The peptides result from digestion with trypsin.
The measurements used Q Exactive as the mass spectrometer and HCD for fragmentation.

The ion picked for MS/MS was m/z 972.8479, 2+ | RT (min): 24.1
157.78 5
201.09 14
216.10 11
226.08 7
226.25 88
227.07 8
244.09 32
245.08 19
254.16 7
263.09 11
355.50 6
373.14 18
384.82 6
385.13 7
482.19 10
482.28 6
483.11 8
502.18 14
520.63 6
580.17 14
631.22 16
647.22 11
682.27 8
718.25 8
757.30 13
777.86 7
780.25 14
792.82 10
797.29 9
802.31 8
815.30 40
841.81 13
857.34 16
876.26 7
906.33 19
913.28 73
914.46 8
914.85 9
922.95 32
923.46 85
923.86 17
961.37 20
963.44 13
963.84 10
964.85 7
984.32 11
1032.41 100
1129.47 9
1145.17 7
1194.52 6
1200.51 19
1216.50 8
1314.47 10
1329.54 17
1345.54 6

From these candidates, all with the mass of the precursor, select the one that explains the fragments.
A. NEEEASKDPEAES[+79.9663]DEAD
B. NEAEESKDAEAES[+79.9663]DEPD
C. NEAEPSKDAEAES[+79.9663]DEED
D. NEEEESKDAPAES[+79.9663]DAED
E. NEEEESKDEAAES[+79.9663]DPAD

NEEEESKDAPAES[+79.9663]DAED, candidate D. Ion types: b and y; matched: 7 for A, 2 for B, 4 for C, 16 for D and 9 for E.

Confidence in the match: confident, 99%
What each peak is:
* 201.09 = int. AE
* 216.10 = a2
* 226.08 = b2-H2O
* 227.07 = b2-NH3
* 244.09 = b2
* 245.08 = y2-H2O
* 263.09 = y2
* 373.14 = b3
* 483.11 = int. AES[+79.9663]D
* 502.18 = b4
* 580.17 = int. PAES[+79.9663]D
* 631.22 = b5
* 647.22 = y6-H3PO4
* 718.25 = b6
* 757.30 = b14-H3PO4 2+
* 792.82 = b15-H3PO4 2+
* 802.31 = y15-H3PO4 2+
* 815.30 = y8-H3PO4
* 841.81 = b15 2+
* 857.34 = b16-H3PO4 2+
* 906.33 = b16 2+
* 913.28 = y8
* 923.86 = p-H3PO4 2+
* 961.37 = b8
* 963.84 = p-H2O 2+
* 984.32 = y9
* 1032.41 = b9
* 1129.47 = b10
* 1200.51 = b11
* 1216.50 = y12-H3PO4
* 1314.47 = y12
* 1329.54 = b12
* 1345.54 = y13-H3PO4